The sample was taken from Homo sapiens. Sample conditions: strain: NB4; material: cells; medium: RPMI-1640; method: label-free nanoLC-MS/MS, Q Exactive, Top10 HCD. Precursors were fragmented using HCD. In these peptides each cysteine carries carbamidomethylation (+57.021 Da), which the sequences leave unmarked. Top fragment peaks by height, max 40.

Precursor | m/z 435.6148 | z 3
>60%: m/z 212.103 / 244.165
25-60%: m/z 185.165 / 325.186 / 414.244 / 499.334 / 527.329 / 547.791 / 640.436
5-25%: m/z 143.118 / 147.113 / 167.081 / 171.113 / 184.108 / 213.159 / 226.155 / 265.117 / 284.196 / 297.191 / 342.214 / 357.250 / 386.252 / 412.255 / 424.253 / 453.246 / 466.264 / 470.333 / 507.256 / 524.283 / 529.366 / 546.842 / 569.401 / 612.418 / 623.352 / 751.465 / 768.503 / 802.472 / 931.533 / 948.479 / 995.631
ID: VLPNIQAVLLPK
Match confidence: high
Mods: none
Monoisotopic mass: 1303.8228 Da
Mass error: -0.1 ppm
Explained intensity: 69%
Measured neutral mass: 1303.823 Da
Residues whose order the peaks leave open: V1-L2
Peak identities:
mz,ion
143.12,int. AV-CO
147.11,y1
171.11,int. AV
184.11,int. PN-CO
185.17,a2
212.10,int. PN
213.16,b2
226.16,y2-H2O
244.17,y2
284.20,int. AVL
325.19,int. LPN
357.25,y3
412.26,int. IQAV
424.25,b4
453.25,int. PNIQ
470.33,y4
524.28,int. PNIQA
546.84,y10^2
569.40,y5
623.35,int. PNIQAV
640.44,y6
751.47,y7-NH3
768.50,y7
995.63,y9